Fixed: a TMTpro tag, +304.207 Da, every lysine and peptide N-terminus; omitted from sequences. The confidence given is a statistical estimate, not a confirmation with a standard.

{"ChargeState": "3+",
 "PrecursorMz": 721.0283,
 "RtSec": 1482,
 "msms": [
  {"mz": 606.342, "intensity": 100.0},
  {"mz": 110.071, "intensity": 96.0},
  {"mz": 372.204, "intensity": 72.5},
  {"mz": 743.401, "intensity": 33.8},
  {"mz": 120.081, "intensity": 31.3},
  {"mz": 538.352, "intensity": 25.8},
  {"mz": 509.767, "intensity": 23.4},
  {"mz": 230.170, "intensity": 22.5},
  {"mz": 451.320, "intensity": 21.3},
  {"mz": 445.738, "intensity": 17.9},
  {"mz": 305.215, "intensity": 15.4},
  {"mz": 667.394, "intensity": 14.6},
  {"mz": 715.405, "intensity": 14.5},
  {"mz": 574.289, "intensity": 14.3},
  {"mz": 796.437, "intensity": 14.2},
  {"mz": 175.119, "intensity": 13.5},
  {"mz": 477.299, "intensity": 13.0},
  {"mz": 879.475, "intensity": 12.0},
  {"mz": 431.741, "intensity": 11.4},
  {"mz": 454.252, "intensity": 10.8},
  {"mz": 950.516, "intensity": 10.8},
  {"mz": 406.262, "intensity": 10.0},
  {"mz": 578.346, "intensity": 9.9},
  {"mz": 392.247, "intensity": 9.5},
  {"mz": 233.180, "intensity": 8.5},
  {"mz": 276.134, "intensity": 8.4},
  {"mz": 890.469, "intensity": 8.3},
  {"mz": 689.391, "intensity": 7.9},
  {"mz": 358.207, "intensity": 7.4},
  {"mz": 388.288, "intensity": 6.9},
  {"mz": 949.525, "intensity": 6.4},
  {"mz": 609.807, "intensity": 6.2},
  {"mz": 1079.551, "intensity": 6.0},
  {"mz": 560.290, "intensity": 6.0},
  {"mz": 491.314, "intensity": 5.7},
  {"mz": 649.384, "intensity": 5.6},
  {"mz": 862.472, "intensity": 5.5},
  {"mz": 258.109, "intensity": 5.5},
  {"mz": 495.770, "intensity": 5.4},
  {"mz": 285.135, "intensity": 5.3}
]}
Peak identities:
- 110.071: imm(H)
- 120.081: imm(F)
- 258.109: QE internal
- 276.134: FQ internal
- 285.135: HF internal
- 305.215: tag ion
- 372.204: b4²⁺
- 406.262: b1
- 445.738: b5²⁺
- 451.320: y1
- 477.299: b2
- 509.767: b6²⁺
- 538.352: y2
- 574.289: b7²⁺
- 578.346: a3
- 606.342: b3
- 609.807: b8²⁺
- 649.384: y3-H2O
- 667.394: y3
- 715.405: a4
- 743.401: b4
- 796.437: y4
- 862.472: a5
- 879.475: y5-CH4SO
- 890.469: b5
- 950.516: y6-CH4SO
- 1079.551: y7-CH4SO
Proposed sequence: TAEHFQEAM(ox)EESK (prob. 99%)
Modifications: oxidation on M9 | Chemical formula: C80[13C]14H147N19[15N]4O32S | Calculated monoisotopic mass: 2160.0654 Da | Explained intensity: 83% | Residues whose order the peaks leave open: none

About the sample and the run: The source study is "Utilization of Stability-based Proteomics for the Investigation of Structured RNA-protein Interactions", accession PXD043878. This one is from Homo sapiens. Sample details: strain: LNCaP; material: nuclear lysate. Enzyme used for proteolysis: trypsin. Instrument used: Orbitrap Exploris 480. Fragmentation used: HCD.